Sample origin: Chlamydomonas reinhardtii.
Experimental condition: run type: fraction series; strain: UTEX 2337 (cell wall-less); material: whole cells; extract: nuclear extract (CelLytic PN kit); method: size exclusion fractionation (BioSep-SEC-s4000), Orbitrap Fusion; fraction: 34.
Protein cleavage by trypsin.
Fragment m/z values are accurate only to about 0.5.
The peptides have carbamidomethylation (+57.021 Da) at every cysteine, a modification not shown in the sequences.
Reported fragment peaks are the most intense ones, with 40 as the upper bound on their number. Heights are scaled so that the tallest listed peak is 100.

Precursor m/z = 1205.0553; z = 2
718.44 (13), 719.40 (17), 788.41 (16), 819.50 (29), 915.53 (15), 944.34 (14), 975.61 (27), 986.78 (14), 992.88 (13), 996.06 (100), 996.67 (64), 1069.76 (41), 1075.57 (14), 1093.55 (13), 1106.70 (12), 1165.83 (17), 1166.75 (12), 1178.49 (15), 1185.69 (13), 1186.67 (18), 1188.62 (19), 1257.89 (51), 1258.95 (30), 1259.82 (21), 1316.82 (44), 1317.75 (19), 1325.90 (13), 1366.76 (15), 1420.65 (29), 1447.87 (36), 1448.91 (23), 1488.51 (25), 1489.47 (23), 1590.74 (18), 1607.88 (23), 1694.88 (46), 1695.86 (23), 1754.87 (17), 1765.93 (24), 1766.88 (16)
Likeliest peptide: VGDFPGAASCMLPMGVTSENVAAK
Estimated probability: 0.90
PTMs: only the fixed ones
Molecular formula: C102H165N27O34S3
Theoretical neutral mass: 2408.1174 Da
Backbone bonds with an ion: 11 of 23
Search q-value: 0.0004
Measured neutral mass: 2408.096 Da
Assigned peaks:
y7	718.44
y8	819.50
y10	975.61
y11	1106.70
y13	1316.82
y14	1447.87
y15	1607.88
y16	1694.88
y17	1765.93
y20++	996.06
y21++	1069.76
b11	1093.55
b16	1590.74
y12-H2O	1185.69
y12-NH3	1186.67
b11-H2O	1075.57
b12-H2O	1188.62
y13 isotope	1317.75
y14 isotope	1448.91
y16 isotope	1695.86
y17 isotope	1766.88